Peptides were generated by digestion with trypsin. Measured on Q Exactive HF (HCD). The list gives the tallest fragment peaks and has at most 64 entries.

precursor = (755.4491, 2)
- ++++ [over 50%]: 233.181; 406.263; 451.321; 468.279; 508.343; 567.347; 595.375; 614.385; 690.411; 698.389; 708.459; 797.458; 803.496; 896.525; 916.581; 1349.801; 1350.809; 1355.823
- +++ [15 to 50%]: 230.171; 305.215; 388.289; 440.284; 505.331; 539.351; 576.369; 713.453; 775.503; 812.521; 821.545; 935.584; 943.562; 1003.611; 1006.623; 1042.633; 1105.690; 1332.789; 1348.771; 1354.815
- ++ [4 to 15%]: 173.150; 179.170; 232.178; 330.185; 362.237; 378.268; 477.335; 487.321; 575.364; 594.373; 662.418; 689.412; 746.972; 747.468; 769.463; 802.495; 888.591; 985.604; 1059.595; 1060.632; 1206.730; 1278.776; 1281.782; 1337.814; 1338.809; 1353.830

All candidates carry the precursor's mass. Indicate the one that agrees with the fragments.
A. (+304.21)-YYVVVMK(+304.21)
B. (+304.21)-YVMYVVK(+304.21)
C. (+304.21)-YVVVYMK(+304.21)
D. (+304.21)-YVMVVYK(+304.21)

D. The counts of b and y ions that match are 5 for A, 8 for B, 6 for C and 12 for D.

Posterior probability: 0.90
What each peak is:
b1 468.279
b3 698.389
b4 797.458
b2 567.347
y1 451.321
y2 614.385
b5 896.525
intact tag 305.215
y3 713.453
a1 440.284
y6 1042.633
y5 943.562
y4 812.521
a2 539.351
a4 769.463
b6 1059.595
int VMV 330.185
Another precursor seems to contribute: (+304.21)-TVANLLSGK(+304.21), charge 2, m/z 755.98; its peaks: b2 505.331, y2 508.343, b3 576.369, y3 595.375, b4 690.411, y4 708.459, b5 803.496, y5 821.545, b6 916.581, y6 935.584, b7 1003.611, y7 1006.623, b8 1060.632, y8 1105.690